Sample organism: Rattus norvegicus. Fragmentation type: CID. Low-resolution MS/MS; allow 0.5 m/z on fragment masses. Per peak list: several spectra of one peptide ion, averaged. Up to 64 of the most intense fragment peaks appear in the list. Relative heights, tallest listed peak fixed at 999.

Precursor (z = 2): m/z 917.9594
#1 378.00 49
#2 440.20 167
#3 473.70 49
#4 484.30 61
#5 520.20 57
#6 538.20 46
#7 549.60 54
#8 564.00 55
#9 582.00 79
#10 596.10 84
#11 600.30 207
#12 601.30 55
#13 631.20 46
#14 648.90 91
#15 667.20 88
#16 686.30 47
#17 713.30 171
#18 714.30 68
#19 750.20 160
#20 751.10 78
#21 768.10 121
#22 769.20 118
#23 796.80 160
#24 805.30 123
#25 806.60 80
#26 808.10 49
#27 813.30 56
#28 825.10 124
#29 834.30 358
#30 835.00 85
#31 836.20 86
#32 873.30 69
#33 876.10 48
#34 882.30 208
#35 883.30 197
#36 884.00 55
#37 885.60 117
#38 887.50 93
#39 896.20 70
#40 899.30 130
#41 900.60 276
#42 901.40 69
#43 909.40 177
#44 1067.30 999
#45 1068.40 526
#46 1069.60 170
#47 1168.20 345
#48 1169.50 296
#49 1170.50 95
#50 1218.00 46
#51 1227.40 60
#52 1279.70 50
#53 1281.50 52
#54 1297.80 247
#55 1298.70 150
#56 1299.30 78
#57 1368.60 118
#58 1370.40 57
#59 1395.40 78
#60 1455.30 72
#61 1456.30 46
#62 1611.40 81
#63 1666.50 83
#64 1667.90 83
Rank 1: APGPGSAETPASVLC(cam)PAPR - 99%
Mods: carbamidomethylation on C15; Formula: C78H127N23O26S; Matched intensity: 56%; Backbone bonds with an ion: 10 of 18; Protein: General receptor for phosphoinositides 1-associated scaffold protein (Tamalin, Q8R4T5); Location: 306-324
Marked peaks: 440.20 is y4, 600.30 is y5, 713.30 is y6, 899.30 is y8, 1067.30 is y10, 1168.20 is y11, 1297.80 is y12, 1368.60 is y13, 805.30 is y16(2+), 1666.50 is y17, 834.30 is y17(2+), 538.20 is b7, 667.20 is b8, 768.10 is b9, 1395.40 is b15, 1279.70 is y12-H2O, 520.20 is b7-H2O, 750.20 is b9-H2O, 882.30 is y8-NH3 or y18(2+), 601.30 is y5 isotope, 714.30 is y6 isotope, 751.10 is b9-H2O isotope, 1068.40 is y10 isotope, 1298.70 is y12 isotope